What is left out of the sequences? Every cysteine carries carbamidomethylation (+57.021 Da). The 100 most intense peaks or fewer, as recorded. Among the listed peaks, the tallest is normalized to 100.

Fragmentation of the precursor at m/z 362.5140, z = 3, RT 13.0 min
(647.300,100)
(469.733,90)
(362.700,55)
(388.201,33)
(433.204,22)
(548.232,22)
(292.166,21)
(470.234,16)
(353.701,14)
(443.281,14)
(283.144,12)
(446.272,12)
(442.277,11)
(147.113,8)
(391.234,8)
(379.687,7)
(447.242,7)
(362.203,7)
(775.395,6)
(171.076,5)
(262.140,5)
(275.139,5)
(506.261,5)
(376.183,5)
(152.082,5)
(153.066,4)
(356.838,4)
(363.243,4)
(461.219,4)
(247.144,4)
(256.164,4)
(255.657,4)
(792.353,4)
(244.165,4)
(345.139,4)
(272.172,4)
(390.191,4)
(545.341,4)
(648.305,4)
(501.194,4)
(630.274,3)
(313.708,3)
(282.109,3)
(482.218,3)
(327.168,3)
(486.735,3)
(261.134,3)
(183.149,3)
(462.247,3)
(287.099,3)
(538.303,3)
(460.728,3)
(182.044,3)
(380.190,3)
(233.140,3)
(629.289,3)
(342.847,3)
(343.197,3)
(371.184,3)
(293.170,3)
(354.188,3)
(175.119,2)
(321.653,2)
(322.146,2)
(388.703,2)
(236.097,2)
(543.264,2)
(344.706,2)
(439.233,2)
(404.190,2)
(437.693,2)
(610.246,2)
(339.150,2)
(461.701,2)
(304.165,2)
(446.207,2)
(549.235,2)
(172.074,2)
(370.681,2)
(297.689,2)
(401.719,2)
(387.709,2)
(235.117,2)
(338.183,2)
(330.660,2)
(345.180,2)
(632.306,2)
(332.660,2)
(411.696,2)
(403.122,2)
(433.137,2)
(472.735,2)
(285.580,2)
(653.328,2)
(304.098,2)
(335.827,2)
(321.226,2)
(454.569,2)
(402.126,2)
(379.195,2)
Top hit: FYKVDGNDK (secure)
Modified residues: none; Elemental formula: C49H72N12O16; Error: +1.1 ppm; Intensity explained: 60%; Bonds covered: 8 of 8; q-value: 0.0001; Protein match: Ribosomal-ubiquitin protein RPS27A (RPS27A, A0A125YIT7); Precursor neutral mass: 1084.520 Da; Order not shown by the fragments: none
Fragment ions:
147.113 → y1
262.140 → y2
283.144 → a2
287.099 → internal DGN
292.166 → internal YK
293.170 → internal YK M+1
327.168 → b5^2+
343.197 → internal KVD
356.838 → prec-17^3+
376.183 → y3
379.195 → y7-18^2+
379.687 → y7-17^2+
380.190 → y7-17^2+ M+1
388.201 → y7^2+
388.703 → y7^2+ M+1
391.234 → internal YKV
402.126 → internal DGND
404.190 → b7-17^2+
433.204 → y4
439.233 → b3
460.728 → y8-18^2+
461.219 → y8-17^2+
461.701 → b8-17^2+
469.733 → y8^2+
470.234 → y8^2+ M+1
506.261 → internal YKVD
538.303 → b4
543.264 → prec^2+
548.232 → y5
549.235 → y5 M+1
629.289 → y6-18
630.274 → y6-17
647.300 → y6
648.305 → y6 M+1
653.328 → b5
775.395 → y7

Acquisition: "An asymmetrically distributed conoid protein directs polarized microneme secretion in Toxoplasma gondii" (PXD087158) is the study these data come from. Material from Toxoplasma gondii ME49 was analysed. Experimental condition: extract: streptavidin enrichment of biotinylated proteins, in-gel tryptic digest. Proteins were digested with trypsin.